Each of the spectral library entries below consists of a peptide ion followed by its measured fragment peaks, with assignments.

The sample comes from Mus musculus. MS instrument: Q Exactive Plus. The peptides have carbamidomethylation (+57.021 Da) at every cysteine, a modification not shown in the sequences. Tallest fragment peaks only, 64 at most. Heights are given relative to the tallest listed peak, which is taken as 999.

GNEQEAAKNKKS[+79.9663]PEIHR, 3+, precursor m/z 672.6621
155.045	126	b2-17
172.071	235	b2
175.119	255	y1
240.097	57	?
284.087	100	b3-17
301.113	186	b3
424.738	60	y7-98^2+
425.256	64	y3
534.287	63	?
545.807	71	y9-98^2+
566.947	81	?
576.979	65	?
583.310	109	?
590.809	70	b11-18^2+
599.811	138	b11^2+
606.996	60	?
607.327	165	?
607.648	99	?
609.634	111	?
613.323	105	?
613.789	74	?
615.640	112	y15^3+
624.315	140	?
625.329	86	?
625.680	70	?
625.817	61	?
628.654	103	?
633.995	116	?
634.327	426	y5-17
639.663	91	?
639.998	999	precursor-98^3+
642.307	69	?
645.373	116	y11-98^2+
646.335	88	?
649.072	77	?
649.323	173	?
651.359	565	y5
655.305	98	?
657.985	73	?
658.334	100	?
658.846	62	y10^2+
660.662	77	?
660.981	61	?
661.319	97	?
661.643	73	?
666.418	60	?
666.658	167	precursor-18^3+
666.985	427	precursor-17^3+
680.897	120	y12-98^2+
681.393	138	y12-98^2+ M+1
694.869	88	?
720.379	389	y6-98
729.881	120	y12^2+
738.391	68	?
745.412	217	y13-98^2+
794.400	150	y13^2+
800.931	67	?
809.441	133	y14-98^2+
848.469	60	y7-98
849.924	108	y14-17^2+
858.941	80	?
865.457	81	?
865.941	58	?
873.963	96	y15-98^2+
Reliability: 99%